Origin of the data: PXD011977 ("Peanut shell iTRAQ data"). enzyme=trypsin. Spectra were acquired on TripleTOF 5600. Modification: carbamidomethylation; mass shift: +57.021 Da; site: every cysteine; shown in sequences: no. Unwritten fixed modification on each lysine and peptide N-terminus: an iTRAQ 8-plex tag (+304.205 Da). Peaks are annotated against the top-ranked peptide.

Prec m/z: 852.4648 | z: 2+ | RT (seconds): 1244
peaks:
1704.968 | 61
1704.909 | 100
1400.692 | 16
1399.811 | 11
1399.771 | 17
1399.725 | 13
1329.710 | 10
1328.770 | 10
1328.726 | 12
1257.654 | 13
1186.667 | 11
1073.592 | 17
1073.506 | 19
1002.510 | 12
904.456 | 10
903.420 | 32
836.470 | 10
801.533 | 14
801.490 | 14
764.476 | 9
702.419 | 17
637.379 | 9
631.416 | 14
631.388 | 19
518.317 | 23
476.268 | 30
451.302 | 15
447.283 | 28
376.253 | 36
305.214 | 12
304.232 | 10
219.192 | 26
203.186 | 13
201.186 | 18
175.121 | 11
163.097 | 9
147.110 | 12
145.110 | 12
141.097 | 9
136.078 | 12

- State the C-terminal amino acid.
  That is arginine (R).

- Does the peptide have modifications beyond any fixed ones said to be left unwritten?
  No modifications to list.

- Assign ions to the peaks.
  175.121 y1 +R | 476.268 y4 +MAV | 903.420 y8 | 1002.510 y9 +V | 1257.654 y12 +ALA | 1328.726 y13 +A | 376.253 b1 +A | 447.283 b2 +A | 518.317 b3 +A | 631.416 b4 +L | 801.533 b6 +AV | 305.214 cleaved tag

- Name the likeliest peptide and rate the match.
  {"AAALAVPTNDMAVR": 0.99}